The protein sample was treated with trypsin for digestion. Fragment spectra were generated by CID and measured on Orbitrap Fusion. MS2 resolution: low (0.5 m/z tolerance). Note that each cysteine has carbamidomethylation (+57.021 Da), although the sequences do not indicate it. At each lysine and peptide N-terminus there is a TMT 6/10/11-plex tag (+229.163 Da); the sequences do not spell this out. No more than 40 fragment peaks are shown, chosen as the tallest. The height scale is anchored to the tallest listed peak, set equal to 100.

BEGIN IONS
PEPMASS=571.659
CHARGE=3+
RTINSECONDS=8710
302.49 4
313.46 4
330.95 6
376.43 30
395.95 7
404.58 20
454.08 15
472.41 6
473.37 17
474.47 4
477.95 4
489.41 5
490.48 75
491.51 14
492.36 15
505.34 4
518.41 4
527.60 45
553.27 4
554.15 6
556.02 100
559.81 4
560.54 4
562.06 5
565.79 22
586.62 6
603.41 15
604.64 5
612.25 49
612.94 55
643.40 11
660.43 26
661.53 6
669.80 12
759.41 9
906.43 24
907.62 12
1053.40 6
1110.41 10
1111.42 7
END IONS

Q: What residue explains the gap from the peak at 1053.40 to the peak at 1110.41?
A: The gap amounts to 57.01; the matching residue is glycine (G) at residue mass 57.02.

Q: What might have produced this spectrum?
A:
#1 IESEAFFGLNK [almost certain, 99%]

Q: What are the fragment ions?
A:
- y1, 376.43
- y2, 490.48
- y3, 603.41
- y3^2+, 302.49
- y4, 660.43
- y4^2+, 330.95
- y5^2+, 404.58
- y6^2+, 477.95
- b5, 759.41
- b6, 906.43
- b6^2+, 454.08
- b7, 1053.40
- b7^2+, 527.60
- b8, 1110.41
- b8^2+, 556.02
- b9^2+, 612.25
- b10^2+, 669.80
- y2-17, 473.37
- y4-17, 643.40
- b7-18^2+, 518.41
- precursor-18^3+, 565.79
- y2-17 isotope, 474.47
- y2 isotope, 491.51
- y4 isotope, 661.53
- b6 isotope, 907.62
- b8 isotope, 1111.42

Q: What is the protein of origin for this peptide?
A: Leucine-rich repeat-containing protein 17 (Lrrc17, Q9CXD9), residues 122 to 132.

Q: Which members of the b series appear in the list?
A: b5, b6, b7, b8, b9 and b10.

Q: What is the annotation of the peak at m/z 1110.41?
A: The peak at m/z 1110.41 is assigned to b8, which represents the first 8 residues (IESEAFFG), charge 1+.

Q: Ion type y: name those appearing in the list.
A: y1, y2, y3, y4, y5 and y6.